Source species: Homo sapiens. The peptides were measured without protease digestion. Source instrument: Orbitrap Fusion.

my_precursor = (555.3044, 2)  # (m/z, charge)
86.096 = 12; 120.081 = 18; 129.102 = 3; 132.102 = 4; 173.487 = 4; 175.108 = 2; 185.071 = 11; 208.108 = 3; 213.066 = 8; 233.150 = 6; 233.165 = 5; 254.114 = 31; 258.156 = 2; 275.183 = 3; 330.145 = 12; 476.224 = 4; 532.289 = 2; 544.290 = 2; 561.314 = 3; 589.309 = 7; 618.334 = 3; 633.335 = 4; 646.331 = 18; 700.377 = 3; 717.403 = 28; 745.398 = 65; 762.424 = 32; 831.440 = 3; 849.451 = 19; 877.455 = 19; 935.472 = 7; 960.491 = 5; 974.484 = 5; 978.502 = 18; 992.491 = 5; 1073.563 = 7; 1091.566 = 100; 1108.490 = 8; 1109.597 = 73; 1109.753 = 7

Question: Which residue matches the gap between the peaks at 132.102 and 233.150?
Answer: The distance between the peaks is 101.048, which fits the residue mass of threonine (T), 101.048.

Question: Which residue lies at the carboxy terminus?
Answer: It is leucine or isoleucine (L/I).

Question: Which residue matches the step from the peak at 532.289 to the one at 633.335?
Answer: Measured gap 101.046 versus residue mass 101.048: a match to threonine (T).

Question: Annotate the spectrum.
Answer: 86.10 is imm(L/I), 120.08 is imm(F), 132.10 is y1, 233.15 is y2, 233.17 is a2, 532.29 is b4, 633.34 is b5, 831.44 is y7-H2O, 849.45 is y7, 877.46 is b7, 960.49 is b8-H2O, 978.50 is b8, 1109.60 is prec

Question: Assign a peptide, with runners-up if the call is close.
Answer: FLDRTPFTL (99%)

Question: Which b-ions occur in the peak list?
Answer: b4, b5, b7 and b8.

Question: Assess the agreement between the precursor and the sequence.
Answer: Calc. m/z 555.3031, error +2.3 ppm.

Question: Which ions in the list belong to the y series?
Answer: y1, y2 and y7.

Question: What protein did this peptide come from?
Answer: USP6 N-terminal-like protein (USP6NL, Q92738), residues 272 to 280.